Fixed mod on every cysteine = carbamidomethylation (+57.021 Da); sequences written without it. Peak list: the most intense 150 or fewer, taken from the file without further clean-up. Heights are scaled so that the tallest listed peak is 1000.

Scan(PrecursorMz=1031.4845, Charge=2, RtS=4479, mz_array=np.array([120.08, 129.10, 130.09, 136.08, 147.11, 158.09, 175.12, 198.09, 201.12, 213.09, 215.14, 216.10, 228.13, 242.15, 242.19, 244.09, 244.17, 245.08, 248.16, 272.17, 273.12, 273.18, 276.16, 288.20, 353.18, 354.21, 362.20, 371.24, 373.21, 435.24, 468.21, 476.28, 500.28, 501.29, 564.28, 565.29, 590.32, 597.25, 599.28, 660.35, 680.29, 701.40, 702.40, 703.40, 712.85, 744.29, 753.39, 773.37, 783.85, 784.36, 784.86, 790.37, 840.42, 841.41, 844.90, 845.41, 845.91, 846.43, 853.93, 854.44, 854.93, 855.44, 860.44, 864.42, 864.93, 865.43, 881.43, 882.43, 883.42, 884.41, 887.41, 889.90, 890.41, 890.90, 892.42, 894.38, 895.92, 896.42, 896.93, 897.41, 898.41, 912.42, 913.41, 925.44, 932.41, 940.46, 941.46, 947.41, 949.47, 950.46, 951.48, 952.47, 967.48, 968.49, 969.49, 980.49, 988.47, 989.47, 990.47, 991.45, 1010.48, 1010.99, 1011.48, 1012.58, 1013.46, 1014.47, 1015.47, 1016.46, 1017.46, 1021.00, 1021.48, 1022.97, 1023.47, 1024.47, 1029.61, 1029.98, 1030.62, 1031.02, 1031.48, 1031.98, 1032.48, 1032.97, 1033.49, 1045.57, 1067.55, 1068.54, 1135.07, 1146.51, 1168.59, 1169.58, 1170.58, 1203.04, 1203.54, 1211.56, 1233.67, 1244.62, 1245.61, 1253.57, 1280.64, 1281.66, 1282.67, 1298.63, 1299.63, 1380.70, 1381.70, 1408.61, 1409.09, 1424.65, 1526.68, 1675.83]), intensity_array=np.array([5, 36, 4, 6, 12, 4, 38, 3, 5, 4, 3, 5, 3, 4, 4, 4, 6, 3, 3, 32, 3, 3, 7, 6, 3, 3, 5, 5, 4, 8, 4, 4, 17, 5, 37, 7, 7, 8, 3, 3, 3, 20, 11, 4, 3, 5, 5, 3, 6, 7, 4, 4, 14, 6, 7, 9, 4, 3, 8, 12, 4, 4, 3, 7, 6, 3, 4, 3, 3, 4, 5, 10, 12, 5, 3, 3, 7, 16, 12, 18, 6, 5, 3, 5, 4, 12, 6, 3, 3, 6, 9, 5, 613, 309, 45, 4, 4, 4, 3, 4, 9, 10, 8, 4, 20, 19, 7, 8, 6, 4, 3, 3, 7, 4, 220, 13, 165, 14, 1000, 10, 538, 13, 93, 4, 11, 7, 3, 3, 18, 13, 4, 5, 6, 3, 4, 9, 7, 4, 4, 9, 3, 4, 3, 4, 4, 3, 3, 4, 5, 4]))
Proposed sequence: SSQSEDM(ox)LTVQSYNTVTR [high]
Mods: oxidation on M7; Molecular formula: C83H136N24O35S; Monoisotopic mass: 2060.9321 Da; Backbone bonds with an ion: 9 of 17; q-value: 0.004; Protein: Kelch-like protein 42 (KLHL42, Q9P2K6); Neutral mass: 2060.954 Da; Stretches of unproven order: S1-M7, V10-Q11, T15-V16
Interpreted peaks: y1 +R 175.12, y2 +T 276.16, y4 +TV 476.28, y5 +N 590.32, y6 +Y 753.39, y7 +S 840.42, y9 +VQ 1067.55, y10 +T 1168.59, y11 +L 1281.66, y1-NH3 158.09, y8-H2O 950.46, parent-NH3++ 1022.97, parent++ 1031.48, imm. Y 136.08, parent-NH3++ 13C 1023.47, parent++ 13C 1031.98, y11 13C 1282.67

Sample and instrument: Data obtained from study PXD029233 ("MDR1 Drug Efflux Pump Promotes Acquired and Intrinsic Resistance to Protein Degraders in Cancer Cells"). Sample source (organism): Homo sapiens. The proteins underwent trypsin digestion. The peptide ions were fragmented by HCD.